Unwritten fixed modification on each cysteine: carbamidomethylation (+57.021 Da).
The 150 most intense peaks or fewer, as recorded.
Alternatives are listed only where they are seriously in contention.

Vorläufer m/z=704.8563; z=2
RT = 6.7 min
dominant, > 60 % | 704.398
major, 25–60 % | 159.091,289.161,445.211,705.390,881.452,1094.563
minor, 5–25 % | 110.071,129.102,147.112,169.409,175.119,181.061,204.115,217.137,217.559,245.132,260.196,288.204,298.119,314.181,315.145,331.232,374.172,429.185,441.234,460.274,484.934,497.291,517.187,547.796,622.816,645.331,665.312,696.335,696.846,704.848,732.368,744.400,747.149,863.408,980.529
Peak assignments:
175.119: y1
289.161: y2
645.331: y5
744.400: y6
881.452: y7
441.234: y7(2+)
980.529: y8
1094.563: y9
547.796: y9(2+)
315.145: b2
429.185: b3
665.312: b5
298.119: b2-NH3
696.335: p-NH3(2+)
110.071: Imm-H
159.091: Imm-W
Possible identities: {"WQNVHVQIDNR": "secure"}
Modified residues: none; Calculated mass: 1407.7007 Da; Mass error: -1.9 ppm; Share of listed intensity explained: 44%; Observed mass: 1407.698 Da; Order taken from the database: W1-Q2, Q7-D9

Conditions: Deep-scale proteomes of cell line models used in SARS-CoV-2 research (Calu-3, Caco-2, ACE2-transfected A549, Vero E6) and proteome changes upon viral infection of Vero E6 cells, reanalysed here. The peptides result from digestion with trypsin. Instrument | Orbitrap Fusion Lumos.